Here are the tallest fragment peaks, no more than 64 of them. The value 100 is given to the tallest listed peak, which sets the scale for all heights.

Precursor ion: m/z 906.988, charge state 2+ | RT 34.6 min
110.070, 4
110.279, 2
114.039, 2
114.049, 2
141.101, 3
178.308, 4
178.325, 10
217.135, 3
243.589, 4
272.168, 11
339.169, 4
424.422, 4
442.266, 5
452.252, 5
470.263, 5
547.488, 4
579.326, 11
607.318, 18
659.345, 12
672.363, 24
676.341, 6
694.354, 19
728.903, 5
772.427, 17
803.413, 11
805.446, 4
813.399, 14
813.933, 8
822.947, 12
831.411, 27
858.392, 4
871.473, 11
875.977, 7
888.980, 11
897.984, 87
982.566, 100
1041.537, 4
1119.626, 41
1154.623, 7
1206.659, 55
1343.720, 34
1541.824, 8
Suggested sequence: APTSLHSHPLLSTAQPR, 0.99
Mods: none
Chemical formula: C79H129N25O24
Bonds covered: 10 of 16
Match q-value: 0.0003
Taxon: Rhodotorula toruloides
Precursor neutral mass: 1811.961 Da
Residues whose order the peaks leave open: T3-S4, P9-L10, S12-Q15, P16-R17
What each peak is: y9 (982.566); prec-H2O++ (897.984); y11 (1206.659); y10 (1119.626); y12 (1343.720); b8 (831.411); y12++ (672.363); b7 (694.354); b6 (607.318); y7 (772.427); b8-H2O (813.399); y15++ (822.947); y6 (659.345); y16++ (871.473); a6 (579.326); a8 (803.413); y2 (272.168); b15 (1541.824); y15-H2O++ (813.933); b11 (1154.623); b7-H2O (676.341); a5 (442.266); b5 (470.263); b5-H2O (452.252); y13++ (728.903); b10 (1041.537); b4-H2O (339.169); imm. H (110.070); a2 (141.101)

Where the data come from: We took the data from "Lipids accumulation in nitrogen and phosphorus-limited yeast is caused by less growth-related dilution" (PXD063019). The study covers Yarrowia lipolytica and Rhodotorula toruloides. Conditions of this sample: strain: IFO0880; material: cells; method: label-free data-dependent acquisition, Orbitrap Fusion Lumos. The sample was digested using trypsin. Fragmentation type: HCD.